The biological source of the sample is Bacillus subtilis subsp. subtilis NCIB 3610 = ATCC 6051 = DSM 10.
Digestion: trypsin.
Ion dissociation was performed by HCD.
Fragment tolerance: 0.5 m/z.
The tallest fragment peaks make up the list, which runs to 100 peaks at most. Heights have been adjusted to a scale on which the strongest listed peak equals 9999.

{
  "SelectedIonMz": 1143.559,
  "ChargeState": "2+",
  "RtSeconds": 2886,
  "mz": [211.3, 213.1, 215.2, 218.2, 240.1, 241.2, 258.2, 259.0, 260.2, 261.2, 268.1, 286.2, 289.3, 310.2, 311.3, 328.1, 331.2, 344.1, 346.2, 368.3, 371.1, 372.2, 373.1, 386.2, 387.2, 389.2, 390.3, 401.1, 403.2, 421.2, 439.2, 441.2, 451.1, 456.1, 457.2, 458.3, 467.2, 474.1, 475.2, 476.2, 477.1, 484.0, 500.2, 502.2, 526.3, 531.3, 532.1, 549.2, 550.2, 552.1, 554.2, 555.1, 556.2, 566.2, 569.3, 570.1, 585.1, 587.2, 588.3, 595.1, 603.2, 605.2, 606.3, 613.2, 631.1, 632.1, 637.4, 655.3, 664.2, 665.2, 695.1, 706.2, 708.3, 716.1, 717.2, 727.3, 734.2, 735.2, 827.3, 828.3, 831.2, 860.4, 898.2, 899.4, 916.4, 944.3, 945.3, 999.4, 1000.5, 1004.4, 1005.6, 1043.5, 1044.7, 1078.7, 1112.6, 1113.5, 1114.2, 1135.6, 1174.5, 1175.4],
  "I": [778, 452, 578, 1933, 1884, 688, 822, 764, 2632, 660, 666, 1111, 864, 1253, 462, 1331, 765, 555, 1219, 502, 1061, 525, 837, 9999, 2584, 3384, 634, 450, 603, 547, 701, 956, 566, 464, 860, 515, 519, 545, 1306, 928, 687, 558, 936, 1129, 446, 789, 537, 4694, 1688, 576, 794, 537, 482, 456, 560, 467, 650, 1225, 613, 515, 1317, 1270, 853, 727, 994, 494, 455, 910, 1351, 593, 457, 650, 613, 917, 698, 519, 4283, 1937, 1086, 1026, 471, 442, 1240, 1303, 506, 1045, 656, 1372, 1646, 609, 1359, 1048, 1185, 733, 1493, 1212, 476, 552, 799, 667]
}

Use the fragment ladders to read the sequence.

Converting the precursor at m/z 1143.559 (2+) to neutral mass gives 2285.103 Da.

From the C-terminus, the y series, with water plus one proton (19.018) as its origin:
y2 218.2: +199.2 = possibly A + K/Q (order not shown)
y3 289.3: +71.1 = A
y4 386.2: +96.9 = P
y5 549.2: +163.0 = Y
y6 664.2: +115.0 = D
y7 827.3: +163.1 = Y
y8 898.2: +70.9 = A
y9 999.4: +101.2 = T
y10 1112.6: +113.2 = L/I
Intact peptide (MH+) less the final y ion: 1173.5 = a stretch of undetermined residues

b ladder, read from the N-terminal end, beginning with a proton (1.007):
b2 260.2: +259.2 = possibly C(+57.02) + V, or K/Q + M (order not shown)
b3 389.2: +129.0 = E
b5 605.2: +216.0 = possibly D + T, or E + S (order not shown)
b6 734.2: +129.0 = E
b7 831.2: +97.0 = P
b8 944.3: +113.1 = L/I
b9 1043.5: +99.2 = V
b10 1174.5: +131.0 = M

That gives [259.2 Da]E[216.0 Da]EPLVMLTAYDYPA[199.2 Da]; these steps do not settle the rest. Leu and Ile weigh the same, so both are written L.

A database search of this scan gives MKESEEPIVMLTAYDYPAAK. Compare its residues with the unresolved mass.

Gap 259.2 -> MK (259.135)
Gap 216.0 -> SE (216.075)
Gap 199.2 -> AK (199.132)
Whole peptide: calculated 2285.096 Da, measured 2285.103.

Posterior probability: 99%
Matched peaks: 218.2 (y2), 260.2 (b2), 289.3 (y3), 368.3 (y4-H2O), 371.1 (b3-H2O), 386.2 (y4), 387.2 (y4 iso1), 389.2 (b3), 390.3 (b3 iso1), 531.3 (y5-H2O), 549.2 (y5), 550.2 (y5 iso1), 587.2 (b5-H2O), 605.2 (b5), 664.2 (y6), 665.2 (y6 iso1), 706.2 (a6), 716.1 (b6-H2O), 734.2 (b6), 735.2 (b6 iso1), 827.3 (y7), 831.2 (b7), 898.2 (y8), 916.4 (a8), 944.3 (b8), 945.3 (b8 iso1), 999.4 (y9), 1043.5 (b9), 1112.6 (y10), 1113.5 (y10 iso1), 1174.5 (b10), 1175.4 (b10 iso1)